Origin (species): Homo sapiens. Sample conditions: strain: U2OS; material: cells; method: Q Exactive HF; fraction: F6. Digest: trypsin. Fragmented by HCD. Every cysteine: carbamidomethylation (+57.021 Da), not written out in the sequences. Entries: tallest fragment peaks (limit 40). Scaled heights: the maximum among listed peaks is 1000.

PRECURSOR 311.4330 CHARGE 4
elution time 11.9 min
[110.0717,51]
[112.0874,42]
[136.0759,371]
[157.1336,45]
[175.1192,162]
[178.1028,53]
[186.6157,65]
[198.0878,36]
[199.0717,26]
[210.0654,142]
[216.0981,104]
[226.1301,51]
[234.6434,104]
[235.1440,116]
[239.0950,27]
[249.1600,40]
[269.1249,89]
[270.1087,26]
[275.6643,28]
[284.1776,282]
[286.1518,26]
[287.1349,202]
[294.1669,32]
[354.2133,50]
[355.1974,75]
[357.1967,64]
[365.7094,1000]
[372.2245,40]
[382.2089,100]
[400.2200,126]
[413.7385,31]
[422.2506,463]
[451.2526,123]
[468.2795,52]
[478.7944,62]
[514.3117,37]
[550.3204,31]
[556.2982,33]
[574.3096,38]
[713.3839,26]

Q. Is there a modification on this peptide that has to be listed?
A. No reportable modification.

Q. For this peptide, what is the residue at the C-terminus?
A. Residue: arginine (R).

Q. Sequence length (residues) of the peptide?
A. 10 residues.

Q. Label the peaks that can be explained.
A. 175.1192 [y1]; 468.2795 [y3]; 234.6434 [y3++]; 284.1776 [y4++]; 365.7094 [y5++]; 422.2506 [y6++]; 478.7944 [y7++]; 514.3117 [y8++]; 372.2245 [y9+++]; 216.0981 [b2]; 287.1349 [b3]; 400.2200 [b4]; 451.2526 [y3-NH3]; 226.1301 [y3-NH3++]; 550.3204 [y4-NH3]; 275.6643 [y4-NH3++]; 713.3839 [y5-NH3]; 357.1967 [y5-NH3++]; 413.7385 [y6-NH3++]; 198.0878 [b2-H2O]; 199.0717 [b2-NH3]; 269.1249 [b3-H2O]; 270.1087 [b3-NH3]; 382.2089 [b4-H2O]; 294.1669 [HR internal]; 556.2982 [YVHR internal]; 110.0717 [imm H]; 112.0874 [imm R-NH3]; 136.0759 [imm Y]

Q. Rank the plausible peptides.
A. QSAILYVHRR (prob. 99%)